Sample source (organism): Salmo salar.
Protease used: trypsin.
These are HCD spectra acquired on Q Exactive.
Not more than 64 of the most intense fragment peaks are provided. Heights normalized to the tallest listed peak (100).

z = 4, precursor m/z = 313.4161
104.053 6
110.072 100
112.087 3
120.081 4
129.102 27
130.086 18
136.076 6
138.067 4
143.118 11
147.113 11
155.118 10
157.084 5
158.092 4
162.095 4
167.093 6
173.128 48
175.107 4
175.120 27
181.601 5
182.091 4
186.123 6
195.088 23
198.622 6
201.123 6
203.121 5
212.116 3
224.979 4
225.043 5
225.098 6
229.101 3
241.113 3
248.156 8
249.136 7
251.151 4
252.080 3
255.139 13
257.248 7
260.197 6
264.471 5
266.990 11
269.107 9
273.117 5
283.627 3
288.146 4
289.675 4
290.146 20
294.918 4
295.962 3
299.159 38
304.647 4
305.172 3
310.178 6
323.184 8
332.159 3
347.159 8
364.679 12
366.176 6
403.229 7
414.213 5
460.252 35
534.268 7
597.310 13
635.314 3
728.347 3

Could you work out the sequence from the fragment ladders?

The precursor's neutral mass is 1249.635 Da, given m/z 313.4161 and charge 4+.

y series from the C-terminal end, starting value H2O + H+ (19.018):
y1 175.120: +156.102 = R
y2 290.146: +115.026 = D
y3 403.229: +113.083 = L/I
y4 460.252: +57.023 = G
y5 597.310: +137.058 = H
y6 728.347: +131.037 = M
Remainder from the last y ion to MH+: 522.30 = a gap of unknown composition

In the b series, reading runs from the N-terminus and begins at a proton (1.007):
b2 195.088: +194.081 = a gap that could be G + H
b3 323.184: +128.096 = K

Across the two ladders, b 323.184 to the complement of y 728.347: 200.12 = a gap that could be L/I + S, or T + V

Together the steps give (194.081 Da)K(200.12 Da)MHGLDR, with each open stretch written as its mass. Any L could be I.

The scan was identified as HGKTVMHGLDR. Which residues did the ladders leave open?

- HG: calculated 194.080, observed 194.081
- TV: calculated 200.116, observed 200.12
Peptide mass: 1249.635 Da (calculated).

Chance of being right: 0.99
Fragment ions: Imm-M 104.05 | Imm-H 110.07 | Imm-R-NH3 112.09 | y1-NH3 158.09 | b3^2 162.10 | a2 167.09 | TV-CO internal 173.13 | b5^3 175.11 | y1 175.12 | GK internal 186.12 | b2 195.09 | TV internal 201.12 | MH-CO internal 241.11 | b7^3 264.47 | MH internal 269.11 | y2-NH3 273.12 | y2 290.15 | y5^2 299.16 | b3-H2O 305.17 | b3 323.18 | y6^2 364.68 | y3 403.23 | y7^2 414.21 | y4 460.25 | y5 597.31 | y6 728.35